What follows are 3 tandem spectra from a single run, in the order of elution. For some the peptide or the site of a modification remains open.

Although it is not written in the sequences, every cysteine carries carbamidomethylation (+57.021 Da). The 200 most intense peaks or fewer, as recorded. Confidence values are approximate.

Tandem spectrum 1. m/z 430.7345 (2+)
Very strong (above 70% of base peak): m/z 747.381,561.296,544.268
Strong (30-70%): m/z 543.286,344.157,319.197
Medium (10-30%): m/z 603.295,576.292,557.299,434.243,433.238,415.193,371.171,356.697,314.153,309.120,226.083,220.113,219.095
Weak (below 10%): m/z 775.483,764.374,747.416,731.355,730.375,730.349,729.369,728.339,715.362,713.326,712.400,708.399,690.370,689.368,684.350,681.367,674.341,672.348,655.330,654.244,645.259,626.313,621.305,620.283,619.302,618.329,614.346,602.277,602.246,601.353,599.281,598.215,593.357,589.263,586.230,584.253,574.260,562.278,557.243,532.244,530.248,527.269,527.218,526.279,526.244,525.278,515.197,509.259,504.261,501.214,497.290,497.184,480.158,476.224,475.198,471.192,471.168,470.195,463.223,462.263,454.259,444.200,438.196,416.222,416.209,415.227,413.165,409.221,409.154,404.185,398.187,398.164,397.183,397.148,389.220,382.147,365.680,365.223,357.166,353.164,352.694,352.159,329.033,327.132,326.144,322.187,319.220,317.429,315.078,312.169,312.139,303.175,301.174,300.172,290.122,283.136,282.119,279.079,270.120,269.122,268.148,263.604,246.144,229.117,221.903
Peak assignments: y3 at 319.197, y4 at 433.238, y5 at 561.296, y6 at 747.381, b2 at 300.172, y4-H2O at 415.227, y4-NH3 at 416.209, y5-H2O at 543.286, y5-NH3 at 544.268, y6-H2O at 729.369, y6-NH3 at 730.349, y6-NH3 2+ at 365.680, internal QNT-H2O at 326.144, internal QNT at 344.157, internal QNTA at 415.193, y4 isotope at 434.243, y6-NH3 isotope at 731.355
Proposed peptides: {"LWQNTAK": "90%"}

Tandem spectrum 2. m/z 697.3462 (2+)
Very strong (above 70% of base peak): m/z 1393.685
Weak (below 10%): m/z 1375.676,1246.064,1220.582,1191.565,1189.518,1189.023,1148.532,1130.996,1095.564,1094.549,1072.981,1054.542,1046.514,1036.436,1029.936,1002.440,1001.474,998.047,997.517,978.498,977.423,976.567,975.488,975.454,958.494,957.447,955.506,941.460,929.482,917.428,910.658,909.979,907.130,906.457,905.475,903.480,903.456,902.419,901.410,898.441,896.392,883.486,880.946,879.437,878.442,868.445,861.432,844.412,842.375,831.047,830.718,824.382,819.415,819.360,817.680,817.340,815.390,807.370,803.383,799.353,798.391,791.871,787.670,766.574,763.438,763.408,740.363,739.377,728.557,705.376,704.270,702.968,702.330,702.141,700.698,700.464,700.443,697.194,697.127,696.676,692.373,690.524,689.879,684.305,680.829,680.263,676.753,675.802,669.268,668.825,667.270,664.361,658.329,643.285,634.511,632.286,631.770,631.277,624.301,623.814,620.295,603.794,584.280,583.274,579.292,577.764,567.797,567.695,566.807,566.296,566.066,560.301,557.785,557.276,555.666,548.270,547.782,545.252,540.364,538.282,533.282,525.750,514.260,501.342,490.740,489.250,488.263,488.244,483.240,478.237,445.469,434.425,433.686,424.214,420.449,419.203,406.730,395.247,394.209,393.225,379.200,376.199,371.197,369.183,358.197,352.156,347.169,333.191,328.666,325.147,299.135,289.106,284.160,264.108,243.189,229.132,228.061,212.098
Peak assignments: y3 at 393.225, y5 at 579.292, y6 at 692.373, y7 at 763.408, y8 at 878.442, y9 at 975.488, y9 2+ at 488.244, y10 2+ at 566.296, y11 2+ at 623.814, b3 at 419.203, b5 at 631.277, b6 at 702.330, b7 at 815.390, b9 at 1001.474, b10 at 1148.532, y2-NH3 at 229.132, y3-NH3 at 376.199, y10-NH3 2+ at 557.785, b6-H2O at 684.305, b7-NH3 at 798.391, b8-H2O at 868.445, parent at 1393.685, internal PDAIAD at 583.274, b5 isotope at 632.286
Proposed peptides: {"FDRPDAIADFAR": "90%"}

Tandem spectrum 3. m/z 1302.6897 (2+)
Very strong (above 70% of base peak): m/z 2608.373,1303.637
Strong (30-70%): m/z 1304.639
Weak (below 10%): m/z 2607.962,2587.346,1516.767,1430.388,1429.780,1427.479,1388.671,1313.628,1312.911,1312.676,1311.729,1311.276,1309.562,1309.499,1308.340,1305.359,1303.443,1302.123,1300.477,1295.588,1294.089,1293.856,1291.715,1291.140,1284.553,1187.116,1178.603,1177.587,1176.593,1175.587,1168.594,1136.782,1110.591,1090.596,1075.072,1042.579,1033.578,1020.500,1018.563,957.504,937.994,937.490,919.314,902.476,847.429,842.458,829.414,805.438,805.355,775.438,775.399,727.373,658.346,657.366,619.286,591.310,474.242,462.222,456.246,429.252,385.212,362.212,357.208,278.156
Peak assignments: y6 at 657.366, y9 at 1018.563, y13 at 1429.780, y20 2+ at 1075.072, y21 2+ at 1110.591, b4 at 385.212, b5 at 456.246, b12 at 1175.587, y12-NH3 2+ at 658.346, b12 isotope at 1176.593
Proposed peptides: {"EIAAAYIASGLDPDKATIFPQSAVR": "60%", "none of these": "40%"}

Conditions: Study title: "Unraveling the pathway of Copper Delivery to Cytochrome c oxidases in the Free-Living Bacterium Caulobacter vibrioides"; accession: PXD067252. In terms of species, the sample is from Caulobacter vibrioides NA1000. Sample details: strain: NA1000; material: whole cells. Cleavage enzyme: trypsin. Measured on timsTOF Pro.